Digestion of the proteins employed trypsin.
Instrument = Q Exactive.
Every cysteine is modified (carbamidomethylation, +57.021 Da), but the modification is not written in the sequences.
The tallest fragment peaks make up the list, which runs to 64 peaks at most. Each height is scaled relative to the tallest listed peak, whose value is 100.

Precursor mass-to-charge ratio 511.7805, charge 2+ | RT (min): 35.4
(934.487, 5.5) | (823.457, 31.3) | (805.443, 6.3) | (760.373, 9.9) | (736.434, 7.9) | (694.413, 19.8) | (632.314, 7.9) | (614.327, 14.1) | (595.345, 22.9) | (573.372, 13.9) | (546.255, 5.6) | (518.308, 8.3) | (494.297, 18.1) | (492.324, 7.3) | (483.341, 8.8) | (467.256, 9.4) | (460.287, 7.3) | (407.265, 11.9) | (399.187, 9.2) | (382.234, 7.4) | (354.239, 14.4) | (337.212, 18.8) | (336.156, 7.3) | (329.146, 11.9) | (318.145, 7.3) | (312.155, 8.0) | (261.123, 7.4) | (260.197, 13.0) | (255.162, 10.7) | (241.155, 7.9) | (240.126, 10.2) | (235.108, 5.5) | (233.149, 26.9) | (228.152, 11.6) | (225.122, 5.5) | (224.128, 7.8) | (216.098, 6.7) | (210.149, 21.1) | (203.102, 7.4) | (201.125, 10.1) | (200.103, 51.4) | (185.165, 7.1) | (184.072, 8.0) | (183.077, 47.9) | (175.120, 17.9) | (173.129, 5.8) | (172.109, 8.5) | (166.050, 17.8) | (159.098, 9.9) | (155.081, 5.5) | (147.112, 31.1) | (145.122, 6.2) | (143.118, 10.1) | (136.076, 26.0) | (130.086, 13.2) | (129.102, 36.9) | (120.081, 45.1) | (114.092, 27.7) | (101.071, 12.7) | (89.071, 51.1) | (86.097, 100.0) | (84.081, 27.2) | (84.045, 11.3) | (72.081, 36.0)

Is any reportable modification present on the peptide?
No, none.

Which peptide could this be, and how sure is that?
AQEVTSFLK - 0.99

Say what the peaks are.
V immonium 72.08, E-18 immonium 84.05, K-17 immonium 84.08, L/I immonium 86.10, Q immonium 101.07, F immonium 120.08, y1-18 129.10, y1-17 130.09, y1 147.11, a2 172.11, VT-28 internal 173.13, b2-17 183.08, b2 200.10, VT internal 201.13, SF internal 235.11, y2 260.20, TSF-18 internal 318.15, b3 329.15, TSF internal 336.16, y3 407.27, y8-18^2 467.26, y4 494.30, y5 595.35, y6 694.41, y7-18 805.44, y7 823.46, y8-17 934.49

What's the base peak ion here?
The peak at m/z 86.097 belongs to L/I immonium, i.e. the immonium ion of leucine or isoleucine.

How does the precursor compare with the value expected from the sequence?
Compared with the calculated m/z (511.7795), the error amounts to +2.0 ppm.